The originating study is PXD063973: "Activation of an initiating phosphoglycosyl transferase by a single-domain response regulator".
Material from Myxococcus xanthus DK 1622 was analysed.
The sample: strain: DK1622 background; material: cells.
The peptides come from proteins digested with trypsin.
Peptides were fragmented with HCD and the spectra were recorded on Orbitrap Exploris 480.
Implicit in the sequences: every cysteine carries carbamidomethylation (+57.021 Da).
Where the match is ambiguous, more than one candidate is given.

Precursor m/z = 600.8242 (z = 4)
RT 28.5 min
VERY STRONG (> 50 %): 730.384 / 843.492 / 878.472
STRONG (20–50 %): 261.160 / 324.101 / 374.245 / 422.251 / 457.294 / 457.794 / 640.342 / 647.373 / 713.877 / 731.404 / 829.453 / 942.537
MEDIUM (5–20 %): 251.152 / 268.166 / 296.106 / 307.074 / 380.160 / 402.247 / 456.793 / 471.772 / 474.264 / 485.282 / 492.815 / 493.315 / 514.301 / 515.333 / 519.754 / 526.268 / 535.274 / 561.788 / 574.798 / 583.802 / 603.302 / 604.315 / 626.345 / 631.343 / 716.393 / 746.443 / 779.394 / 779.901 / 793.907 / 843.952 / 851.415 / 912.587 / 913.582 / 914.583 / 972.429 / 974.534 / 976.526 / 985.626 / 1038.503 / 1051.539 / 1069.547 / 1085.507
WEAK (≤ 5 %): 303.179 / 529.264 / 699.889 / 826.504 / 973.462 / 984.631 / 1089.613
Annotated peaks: b2 (251.152), y9++ (422.251), b10-H2O++ (526.268), b10++ (535.274), b11-H2O++ (574.798), b11++ (583.802), b17+++ (604.315), b12-H2O++ (631.343), b12++ (640.342), y7 (647.373), b13++ (713.877), y8 (746.443), b14++ (779.394), b14++ 13C (779.901), y9 (843.492), y10 (974.534), y19++ (976.526), b10-H2O (1051.539), b10 (1069.547)
First choice: LHTPHGPVETPIFMPVGTVGSVK
Confidence: fairly high, 90%
Other possibilities: n/a
Modified residues: none
Elemental formula: C110H174N28O30S
Theoretical neutral mass: 2399.2671 Da
Explained intensity: 29%
Order taken from the database: L1-H2, T3-P4, H5-T10, T18-K23
Probable co-eluting peptide: YCFESLLNR [z=2] - b2 (324.101), y3 (402.247), y4 (515.333), y6 (731.404), y7 (878.472), y8 (1038.503)